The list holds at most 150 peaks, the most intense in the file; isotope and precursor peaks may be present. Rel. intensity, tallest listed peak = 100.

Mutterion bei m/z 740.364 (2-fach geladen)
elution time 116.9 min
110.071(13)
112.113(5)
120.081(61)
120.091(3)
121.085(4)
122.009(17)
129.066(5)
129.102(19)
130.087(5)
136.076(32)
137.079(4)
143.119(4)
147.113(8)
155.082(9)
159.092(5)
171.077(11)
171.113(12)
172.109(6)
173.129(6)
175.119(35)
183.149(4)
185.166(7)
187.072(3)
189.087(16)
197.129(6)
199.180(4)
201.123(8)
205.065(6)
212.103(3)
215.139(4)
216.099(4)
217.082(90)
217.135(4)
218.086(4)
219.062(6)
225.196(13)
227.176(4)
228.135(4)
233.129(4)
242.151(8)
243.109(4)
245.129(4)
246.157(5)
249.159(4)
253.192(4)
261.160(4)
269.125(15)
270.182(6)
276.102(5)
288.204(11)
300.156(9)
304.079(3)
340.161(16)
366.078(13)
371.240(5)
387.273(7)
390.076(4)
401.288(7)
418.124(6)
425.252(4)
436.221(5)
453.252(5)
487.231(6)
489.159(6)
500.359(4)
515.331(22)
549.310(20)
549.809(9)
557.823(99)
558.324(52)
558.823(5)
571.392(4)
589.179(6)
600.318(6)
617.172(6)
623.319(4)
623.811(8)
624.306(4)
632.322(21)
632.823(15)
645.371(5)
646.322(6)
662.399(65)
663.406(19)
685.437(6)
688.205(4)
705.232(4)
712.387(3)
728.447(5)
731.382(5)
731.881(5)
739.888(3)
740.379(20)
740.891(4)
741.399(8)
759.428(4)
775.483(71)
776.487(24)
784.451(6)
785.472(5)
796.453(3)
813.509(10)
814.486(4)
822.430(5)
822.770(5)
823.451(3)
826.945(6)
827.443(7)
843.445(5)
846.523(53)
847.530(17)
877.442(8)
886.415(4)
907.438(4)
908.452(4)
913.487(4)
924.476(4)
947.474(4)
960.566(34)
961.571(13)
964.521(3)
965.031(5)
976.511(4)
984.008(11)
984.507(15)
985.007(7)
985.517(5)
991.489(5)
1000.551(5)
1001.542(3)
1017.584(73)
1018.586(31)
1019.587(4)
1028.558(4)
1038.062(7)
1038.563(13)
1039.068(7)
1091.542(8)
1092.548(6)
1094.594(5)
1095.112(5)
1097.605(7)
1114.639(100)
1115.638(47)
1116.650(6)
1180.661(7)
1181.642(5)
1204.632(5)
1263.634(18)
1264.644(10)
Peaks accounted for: 175.119 y1 +R, 288.204 y2 +L, 401.288 y3 +L, 515.331 y4 +N, 662.399 y5 +F, 775.483 y6 +L, 846.523 y7 +A, 960.566 y8 +N, 1017.584 y9 +G, 1114.639 y10 +P, 557.823 y10^2+, 1263.634 y11 +C[+45.9877], 632.322 y11^2+, 217.082 b2 +TD, 366.078 b3 +C[+45.9877], 705.232 b7, 645.371 y5-NH3, 1000.551 y9-NH3, 1097.605 y10-NH3, 549.310 y10-NH3^2+, 623.811 y11-NH3^2+, 617.172 b6-NH3, 688.205 b7-NH3, 189.087 a2, 155.082 int. PG, 199.180 int. LL-CO, 227.176 int. LL, 228.135 int. NL, 243.109 int. GNA, 261.160 int. LF, 269.125 int. PGN, 304.079 int. C[+45.9877]PG, 340.161 int. PGNA, 418.124 int. C[+45.9877]PGN, 600.318 int. PGNALF, 120.081 Imm-F, 121.085 Imm-F iso1, 218.086 b2 iso1, 549.809 y10-NH3^2+ iso1, 558.324 y10^2+ iso1, 558.823 y10^2+ iso2, 632.823 y11^2+ iso1, 663.406 y5 iso1, 776.487 y6 iso1, 847.530 y7 iso1, 961.571 y8 iso1, 1018.586 y9 iso1, 1019.587 y9 iso2, 1115.638 y10 iso1, 1116.650 y10 iso2, 1264.644 y11 iso1
Top candidate: TDC[+45.9877]PGNALFNLLR
Confidence: near certain
Formula: C63H102N18O19S2; Share of listed intensity explained: 66%; Bonds covered: 11 of 12

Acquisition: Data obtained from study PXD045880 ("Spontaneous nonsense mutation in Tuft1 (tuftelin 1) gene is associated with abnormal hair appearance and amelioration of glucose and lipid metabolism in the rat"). Sampled organism(s): Rattus norvegicus. The study asks how a spontaneous nonsense mutation in the Tuft1 gene, found in the BXH6 recombinant inbred rat strain, affects glucose and lipid metabolism. Liver proteomes of four wild-type and four Tuft1 mutant BXH6 rats were compared by label-free DDA proteomics. Experimental condition: strain: BXH6 recombinant inbred; material: liver; genotype: Tuft1 nonsense mutant. Protein digestion was performed with trypsin. Fragment spectra were generated by HCD and measured on Orbitrap Exploris 480.